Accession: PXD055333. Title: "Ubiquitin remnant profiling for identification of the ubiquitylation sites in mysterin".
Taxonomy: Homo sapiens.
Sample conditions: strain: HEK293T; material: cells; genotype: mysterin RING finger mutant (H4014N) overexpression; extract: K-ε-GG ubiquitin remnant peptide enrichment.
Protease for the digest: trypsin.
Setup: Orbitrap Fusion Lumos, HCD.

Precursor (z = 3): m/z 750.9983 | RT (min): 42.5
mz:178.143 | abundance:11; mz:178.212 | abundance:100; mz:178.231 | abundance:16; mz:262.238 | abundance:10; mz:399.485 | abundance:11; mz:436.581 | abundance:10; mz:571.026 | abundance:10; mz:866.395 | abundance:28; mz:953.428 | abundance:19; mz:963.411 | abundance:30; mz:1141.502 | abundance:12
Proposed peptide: TK(gg)SC(cam)SGVEFSTSGSSNTDTGK
Posterior probability: 60%
Other candidates: -
Measured neutral mass: 2249.973 Da
Peak assignments: 866.395 -> y9, 953.428 -> y10, 1141.502 -> y12, 963.411 -> b8